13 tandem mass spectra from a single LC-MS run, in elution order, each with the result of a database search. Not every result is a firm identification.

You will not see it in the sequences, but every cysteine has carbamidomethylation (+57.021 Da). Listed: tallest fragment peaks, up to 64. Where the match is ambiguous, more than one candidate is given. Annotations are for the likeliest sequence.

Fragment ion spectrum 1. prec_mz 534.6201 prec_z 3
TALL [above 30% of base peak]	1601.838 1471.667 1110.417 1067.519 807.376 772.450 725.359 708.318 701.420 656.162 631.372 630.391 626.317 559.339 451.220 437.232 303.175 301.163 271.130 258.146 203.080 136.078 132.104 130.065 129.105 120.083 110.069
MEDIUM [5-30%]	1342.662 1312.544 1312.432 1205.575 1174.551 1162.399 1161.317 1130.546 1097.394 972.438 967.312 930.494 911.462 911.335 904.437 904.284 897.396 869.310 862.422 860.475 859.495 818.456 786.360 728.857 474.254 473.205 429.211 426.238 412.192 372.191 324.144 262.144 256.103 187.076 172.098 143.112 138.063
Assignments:
559.339 y5
630.391 y6 +A
701.420 y7 +A
772.450 y8 +A
859.495 y9 +S
429.211 b4
372.191 b7 2+ +KDA
451.220 b9 2+ +SA
258.146 y2-H2O
728.857 y15-NH3 2+
725.359 b7-H2O
Sequence: KGENKDASAAAGLLEK
ID confidence: 90%
Alternative assignments: n/a

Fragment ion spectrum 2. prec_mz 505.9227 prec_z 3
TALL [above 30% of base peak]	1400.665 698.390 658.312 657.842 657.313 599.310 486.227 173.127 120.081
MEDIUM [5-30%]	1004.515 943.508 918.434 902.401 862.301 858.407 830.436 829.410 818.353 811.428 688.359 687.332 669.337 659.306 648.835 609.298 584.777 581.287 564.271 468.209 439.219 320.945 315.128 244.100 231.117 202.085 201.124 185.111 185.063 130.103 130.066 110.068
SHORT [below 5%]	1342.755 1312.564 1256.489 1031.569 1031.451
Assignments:
486.227 y4
599.310 y5 +L
698.390 y6 +V
829.410 y7 +M
657.842 y11 2+
202.085 b2 +SN
687.332 b6
811.428 y7-H2O
648.835 y11-H2O 2+
564.271 b10-H2O 2+
Sequence: SNEDKIMVLDSHK
ID confidence: 90%
Alternative assignments: n/a

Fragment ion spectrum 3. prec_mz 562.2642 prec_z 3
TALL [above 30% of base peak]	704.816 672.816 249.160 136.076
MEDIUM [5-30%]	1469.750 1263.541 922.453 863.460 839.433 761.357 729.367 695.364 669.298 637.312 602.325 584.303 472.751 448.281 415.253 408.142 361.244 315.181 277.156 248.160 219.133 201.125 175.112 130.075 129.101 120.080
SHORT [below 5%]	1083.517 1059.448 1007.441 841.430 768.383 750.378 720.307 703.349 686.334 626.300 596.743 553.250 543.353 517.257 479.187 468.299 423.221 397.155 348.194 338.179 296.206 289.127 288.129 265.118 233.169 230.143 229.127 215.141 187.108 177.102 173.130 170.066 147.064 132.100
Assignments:
703.349 y5
472.751 y7 2+ +LQ
669.298 y10 2+ +MM[Oxidation]D
704.816 y11 2+ +A
761.357 y12 2+ +I
277.156 b2 +YI
348.194 b3 +A
686.334 y5-NH3
672.816 y11-CH4SO 2+
729.367 y12-CH4SO 2+
249.160 a2
136.076 Y immonium
Sequence: YIAMM[Oxidation]DLQERNER
ID confidence: 50%
Alternative assignments: YIAM[Oxidation]MDLQERNER - 40%
Localization is not certain.

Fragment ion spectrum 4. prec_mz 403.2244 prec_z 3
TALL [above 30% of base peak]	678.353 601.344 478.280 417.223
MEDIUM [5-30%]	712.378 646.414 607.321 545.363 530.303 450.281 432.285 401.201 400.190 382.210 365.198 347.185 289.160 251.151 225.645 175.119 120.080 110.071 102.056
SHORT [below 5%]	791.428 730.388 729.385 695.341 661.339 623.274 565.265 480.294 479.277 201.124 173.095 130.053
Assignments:
175.119 y1 +R
289.160 y2 +N
417.223 y3 +Q
530.303 y4 +L
601.344 y5 +A
730.388 y6 +E
251.151 b2 +HL
365.198 b3 +N
478.280 b4 +I
607.321 b5 +E
678.353 b6 +A
791.428 b7 +L
400.190 y3-NH3
712.378 y6-H2O
347.185 b3-H2O
661.339 b6-NH3
450.281 a4
102.056 E immonium
110.071 H immonium
Sequence: HLNIEALQNR
ID confidence: 99%
Alternative assignments: n/a

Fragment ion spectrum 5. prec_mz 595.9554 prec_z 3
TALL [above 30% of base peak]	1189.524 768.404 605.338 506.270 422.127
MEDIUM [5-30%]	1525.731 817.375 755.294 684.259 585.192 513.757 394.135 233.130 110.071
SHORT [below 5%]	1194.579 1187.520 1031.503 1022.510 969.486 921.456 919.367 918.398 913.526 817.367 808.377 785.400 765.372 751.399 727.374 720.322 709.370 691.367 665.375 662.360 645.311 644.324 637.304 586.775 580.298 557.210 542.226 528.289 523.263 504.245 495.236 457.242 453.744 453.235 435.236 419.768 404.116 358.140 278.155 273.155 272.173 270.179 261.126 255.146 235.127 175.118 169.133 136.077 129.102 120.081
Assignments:
278.155 y2 +MK
504.245 y4 +PE
720.322 y6 +DT
817.375 y7 +P
1031.503 y9 +IT
1194.579 y10 +Y
1525.731 y13 +PPH
261.126 b2 +M[Oxidation]L
969.486 b8
129.102 y1-H2O
528.289 b5-CH4SO
233.130 a2
110.071 H immonium
136.077 Y immonium
Sequence: M[Oxidation]LPPHYITPDTPEMK
ID confidence: 90%
Alternative assignments: n/a

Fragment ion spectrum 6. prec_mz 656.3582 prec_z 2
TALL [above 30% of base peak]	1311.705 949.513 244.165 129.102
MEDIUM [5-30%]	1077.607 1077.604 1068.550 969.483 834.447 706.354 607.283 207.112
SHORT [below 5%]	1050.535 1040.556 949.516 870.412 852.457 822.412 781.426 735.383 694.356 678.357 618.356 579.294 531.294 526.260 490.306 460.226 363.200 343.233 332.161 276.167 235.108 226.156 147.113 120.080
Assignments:
147.113 y1 +K
244.165 y2 +P
343.233 y3 +V
490.306 y4 +F
618.356 y5 +Q
781.426 y6 +Y
852.457 y7 +A
949.516 y8 +P
1077.607 y9 +K
235.108 b2 +SF
363.200 b3 +K
531.294 b5 +PA
694.356 b6 +Y
822.412 b7 +Q
969.483 b8 +F
1068.550 b9 +V
129.102 y1-H2O
226.156 y2-H2O
1050.535 b9-H2O
526.260 b9-NH3 2+
207.112 a2
1040.556 a9
1311.705 precursor
332.161 internal-PAY
607.283 internal-PAYQF
706.354 internal-PAYQFV
120.080 F immonium
Sequence: SFKPAYQFVPK
ID confidence: 99%
Alternative assignments: n/a

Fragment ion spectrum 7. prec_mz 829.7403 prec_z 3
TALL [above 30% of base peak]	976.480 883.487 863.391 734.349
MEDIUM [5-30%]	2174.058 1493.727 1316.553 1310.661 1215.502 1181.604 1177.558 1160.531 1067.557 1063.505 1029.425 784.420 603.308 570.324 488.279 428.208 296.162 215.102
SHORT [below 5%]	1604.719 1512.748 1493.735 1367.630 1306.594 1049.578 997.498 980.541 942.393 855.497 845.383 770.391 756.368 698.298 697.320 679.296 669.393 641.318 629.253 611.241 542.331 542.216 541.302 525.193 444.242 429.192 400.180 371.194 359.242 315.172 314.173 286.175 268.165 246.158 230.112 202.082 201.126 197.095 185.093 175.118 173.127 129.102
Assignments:
175.118 y1 +R
246.158 y2 +A
359.242 y3 +L
488.279 y4 +E
603.308 y5 +D
734.349 y6 +M
863.391 y7 +E
976.480 y8 +I
1063.505 y9 +S
1177.558 y10 +N
1306.594 y11 +E
1604.719 y14 +PSN
2174.058 y20
215.102 b2 +[Acetyl]-AT
314.173 b3 +V
371.194 b4 +G
428.208 b5 +G
541.302 b6 +I
669.393 b7 +K
784.420 b8 +D
883.487 b9 +V
980.541 b10 +P
1067.557 b11 +S
1181.604 b12 +N
1310.661 b13 +E
756.368 b15 2+ +NS
845.383 y7-H2O
1160.531 y10-NH3
197.095 b2-H2O
296.162 b3-H2O
1049.578 b11-H2O
1493.727 b15-H2O
286.175 a3
855.497 a9
185.093 internal-PS
202.082 internal-SN
629.253 internal-PSNENS
Sequence: [Acetyl]-ATVGGIKDVPSNENSIEMDELAR
ID confidence: 99%
Alternative assignments: n/a

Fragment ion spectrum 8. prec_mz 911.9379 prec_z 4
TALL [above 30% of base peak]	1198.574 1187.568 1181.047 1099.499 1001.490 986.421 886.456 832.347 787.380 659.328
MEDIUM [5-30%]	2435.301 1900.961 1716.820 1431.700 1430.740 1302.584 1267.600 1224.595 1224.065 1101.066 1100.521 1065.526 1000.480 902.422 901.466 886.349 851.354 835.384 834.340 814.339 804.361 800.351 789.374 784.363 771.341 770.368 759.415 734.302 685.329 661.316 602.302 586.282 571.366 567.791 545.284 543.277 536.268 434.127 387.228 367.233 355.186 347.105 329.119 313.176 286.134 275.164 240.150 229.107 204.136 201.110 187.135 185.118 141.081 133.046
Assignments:
545.284 y4
602.302 y5 +G
659.328 y6 +G
787.380 y7 +Q
886.456 y8 +V
1001.490 y9 +D
1187.568 y11 +SV
1302.584 y12 +D
1716.820 y16
1900.961 y18 +LA
1224.065 y23 2+
286.134 b3 +ADV
543.277 b5 +EK
832.347 b7 +EC
986.421 b9 +PG
1099.499 b10 +I
1198.574 b11 +V
770.368 y7-NH3
814.339 b7-H2O
1267.600 b12-H2O
367.233 internal-PGIV
Sequence: ADVEKECPGIVSCADILAQASKDSVDVQGGPSWR
ID confidence: 90%
Alternative assignments: n/a

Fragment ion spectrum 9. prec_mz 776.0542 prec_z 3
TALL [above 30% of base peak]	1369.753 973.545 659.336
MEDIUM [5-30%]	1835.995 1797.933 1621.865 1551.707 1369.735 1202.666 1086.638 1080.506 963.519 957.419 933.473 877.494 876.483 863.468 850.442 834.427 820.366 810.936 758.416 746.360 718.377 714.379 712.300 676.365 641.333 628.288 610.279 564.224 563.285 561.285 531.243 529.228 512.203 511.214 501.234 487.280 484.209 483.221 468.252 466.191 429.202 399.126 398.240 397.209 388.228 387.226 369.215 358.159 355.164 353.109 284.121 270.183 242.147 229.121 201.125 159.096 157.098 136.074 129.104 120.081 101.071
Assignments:
876.483 y7
973.545 y8 +P
487.280 y8 2+
1086.638 y9 +I
1369.753 y12 +PAD
1797.933 y16
529.228 b5
628.288 b6 +V
957.419 b9 +EEA
676.365 y12-H2O 2+
511.214 b5-H2O
512.203 b5-NH3
610.279 b6-H2O
501.234 a5
355.164 internal-APAD
358.159 internal-VEE
397.209 internal-PADI
429.202 internal-VEEA
Sequence: EGDNIVEEAPADIPSLMELKR
ID confidence: 90%
Alternative assignments: n/a

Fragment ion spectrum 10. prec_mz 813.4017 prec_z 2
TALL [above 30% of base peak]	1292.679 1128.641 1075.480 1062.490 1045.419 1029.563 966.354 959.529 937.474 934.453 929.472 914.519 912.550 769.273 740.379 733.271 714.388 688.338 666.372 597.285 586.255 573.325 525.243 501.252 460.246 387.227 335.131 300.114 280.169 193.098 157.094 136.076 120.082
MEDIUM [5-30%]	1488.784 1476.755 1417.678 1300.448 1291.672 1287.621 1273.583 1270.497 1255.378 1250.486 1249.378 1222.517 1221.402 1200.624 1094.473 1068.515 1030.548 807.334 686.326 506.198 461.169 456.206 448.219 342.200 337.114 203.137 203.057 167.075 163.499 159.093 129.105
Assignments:
460.246 y4
573.325 y5 +I
688.338 y6 +D
914.519 y8 +LL
1029.563 y9 +D
1291.672 y11 +YV
335.131 b3 +GYN
193.098 a2
342.200 internal-DLL
136.076 Y immonium
Sequence: GYNYVDLLDISPEK
ID confidence: 90%
Alternative assignments: n/a

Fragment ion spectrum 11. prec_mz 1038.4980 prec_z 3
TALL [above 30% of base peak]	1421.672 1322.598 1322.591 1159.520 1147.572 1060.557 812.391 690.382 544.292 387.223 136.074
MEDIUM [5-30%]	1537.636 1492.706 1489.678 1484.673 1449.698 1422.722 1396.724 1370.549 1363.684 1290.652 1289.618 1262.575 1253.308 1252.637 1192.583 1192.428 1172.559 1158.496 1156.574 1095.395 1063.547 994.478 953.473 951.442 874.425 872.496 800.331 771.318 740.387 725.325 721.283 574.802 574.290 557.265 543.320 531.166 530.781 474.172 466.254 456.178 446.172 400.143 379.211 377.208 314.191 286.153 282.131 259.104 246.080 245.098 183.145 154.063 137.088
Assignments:
543.320 y5
690.382 y6 +F
1060.557 y9 +PCI
530.781 y9 2+
1147.572 y10 +S
574.290 y10 2+
1492.706 y13 +EDT
812.391 b7
1159.520 b10 +PSY
1322.598 b11 +Y
1421.672 b12 +V
446.172 internal-TSPC
136.074 Y immonium
Sequence: DSPLRQDPSYYVLSEDTSPCIFGPIEK
ID confidence: 90%
Alternative assignments: n/a

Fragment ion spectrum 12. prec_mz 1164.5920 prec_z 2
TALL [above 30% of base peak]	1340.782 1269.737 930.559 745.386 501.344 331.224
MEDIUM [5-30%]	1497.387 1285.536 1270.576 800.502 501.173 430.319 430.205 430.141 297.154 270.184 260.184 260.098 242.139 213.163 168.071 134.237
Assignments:
501.344 y5
930.559 y9
1269.737 y12 +PEI
1340.782 y13 +A
213.163 b2 +VL
270.184 b3 +G
430.141 internal-CGPD
Sequence: VLGASMCGPDAPEIMQGIAVALK
ID confidence: 90%
Alternative assignments: n/a

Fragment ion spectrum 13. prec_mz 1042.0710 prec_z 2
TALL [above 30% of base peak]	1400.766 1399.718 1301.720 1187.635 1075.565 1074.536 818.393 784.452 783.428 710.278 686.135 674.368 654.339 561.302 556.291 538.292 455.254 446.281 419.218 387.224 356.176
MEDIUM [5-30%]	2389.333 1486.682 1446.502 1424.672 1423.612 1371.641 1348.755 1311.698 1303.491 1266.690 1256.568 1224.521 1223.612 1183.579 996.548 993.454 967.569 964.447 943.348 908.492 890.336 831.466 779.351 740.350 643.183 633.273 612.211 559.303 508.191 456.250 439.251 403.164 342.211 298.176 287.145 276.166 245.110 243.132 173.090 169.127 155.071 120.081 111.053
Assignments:
446.281 y4
561.302 y5 +D
1074.536 y10
1187.635 y11 +L
356.176 b3 +[Acetyl]-ALE
455.254 b4 +V
556.291 b5 +T
783.428 b7 +QV
538.292 b5-H2O
Sequence: [Acetyl]-ALEVTQVLLNAQSIDATVR
ID confidence: 90%
Alternative assignments: n/a

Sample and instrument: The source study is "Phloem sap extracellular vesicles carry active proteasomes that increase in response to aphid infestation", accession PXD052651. Taxon: Cucumis melo var. momordica. The study characterises the proteome of extracellular vesicles isolated from melon phloem sap and asks how it changes in response to aphid infestation. Vesicle samples from aphid-infested and non-infested plants were analysed; each run holds two pooled samples, with two runs per condition. Recorded for this sample: material: phloem sap extracellular vesicles. Digestion: trypsin. Run on TripleTOF 5600.